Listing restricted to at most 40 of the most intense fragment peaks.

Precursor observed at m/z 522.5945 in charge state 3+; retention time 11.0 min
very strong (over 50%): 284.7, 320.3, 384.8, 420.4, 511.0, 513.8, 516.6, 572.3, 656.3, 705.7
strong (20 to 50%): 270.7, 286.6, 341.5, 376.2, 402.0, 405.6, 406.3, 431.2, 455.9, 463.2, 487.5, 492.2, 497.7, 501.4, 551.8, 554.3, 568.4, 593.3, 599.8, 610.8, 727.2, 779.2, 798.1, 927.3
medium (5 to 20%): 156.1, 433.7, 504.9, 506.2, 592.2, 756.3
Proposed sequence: (+229.16)-SNHAEAAQC(+57.02)LVH
Reliability: almost certain
Mods: a TMT 6/10/11-plex tag on the N-terminus and carbamidomethylation on C9 | Chemical formula: C62[13C]4H105N20[15N]O21S | Calculated mass: 1564.7619 Da | Mass error: -0.2 ppm | Backbone bonds with an ion: 8 of 11 | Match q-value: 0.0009 | Observed mass: 1564.762 Da | Order not shown by the fragments: S1-N2, Q8-C9, L10-V11
Labelled peaks: 156.1: y(1); 284.7: b(3)^2; 320.3: b(4)^2; 384.8: b(5)^2; 420.4: b(6)^2; 431.2: b(2); 455.9: b(7)^2; 516.6: precursor-H2O^3; 568.4: y(10)^2 or b(3); 599.8: b(9)^2; 656.3: y(5) or b(10)^2; 705.7: b(11)^2; 727.2: y(6); 798.1: y(7); 927.3: y(8)

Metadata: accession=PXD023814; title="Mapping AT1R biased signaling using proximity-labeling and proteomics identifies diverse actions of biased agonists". The sample was sourced from Homo sapiens. Experimental condition: material: cells (streptavidin-enriched proximity-labeled proteins); genotype: doxycycline-inducible AT1R-APEX overexpression; extract: biotin-streptavidin enrichment; method: TMT multiplexed labeling, Orbitrap. For digestion, trypsin was used. The method of fragmentation was CID. Fragment masses are of low resolution, good to about 0.5 m/z.